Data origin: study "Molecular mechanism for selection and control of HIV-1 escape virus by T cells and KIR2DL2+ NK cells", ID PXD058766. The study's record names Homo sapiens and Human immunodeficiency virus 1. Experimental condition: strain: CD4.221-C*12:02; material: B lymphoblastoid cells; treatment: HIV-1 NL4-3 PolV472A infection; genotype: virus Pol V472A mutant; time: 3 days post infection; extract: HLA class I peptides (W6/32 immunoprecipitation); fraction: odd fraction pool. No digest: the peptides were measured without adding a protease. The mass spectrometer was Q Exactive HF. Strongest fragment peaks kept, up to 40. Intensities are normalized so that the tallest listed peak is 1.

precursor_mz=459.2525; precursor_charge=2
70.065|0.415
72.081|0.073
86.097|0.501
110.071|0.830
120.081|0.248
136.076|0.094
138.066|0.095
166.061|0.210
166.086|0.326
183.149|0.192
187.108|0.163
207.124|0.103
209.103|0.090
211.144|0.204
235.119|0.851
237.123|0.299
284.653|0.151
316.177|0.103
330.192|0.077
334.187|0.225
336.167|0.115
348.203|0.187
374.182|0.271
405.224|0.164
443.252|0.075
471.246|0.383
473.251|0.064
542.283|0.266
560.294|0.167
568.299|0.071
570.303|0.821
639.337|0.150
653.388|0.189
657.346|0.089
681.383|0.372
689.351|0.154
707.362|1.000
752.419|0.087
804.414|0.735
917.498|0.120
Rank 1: IPHPVHAF [very high]
Modified residues: none
Matched intensity: 84%
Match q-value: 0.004
Protein: E3 ubiquitin-protein ligase Arkadia (RNF111, Q6ZNA4)
Position in protein: 685-692
Taxon: Homo sapiens
Neutral mass: 916.490 Da
Order taken from the database: none
Matched peaks:
70.065,imm P
72.081,imm V
86.097,imm L/I
110.071,imm H
120.081,imm F
166.086,y1
183.149,a2
207.124,internal PH-28
209.103,internal HA
211.144,b2
235.119,internal PH
237.123,y2
330.192,b3-18
334.187,internal HPV
348.203,b3
374.182,y3
405.224,internal PVHA
471.246,internal HPVH
473.251,y4
568.299,internal PHPVH
570.303,y5
639.337,internal PHPVHA
653.388,a6
681.383,b6
707.362,y6
752.419,b7
804.414,y7
917.498,precursor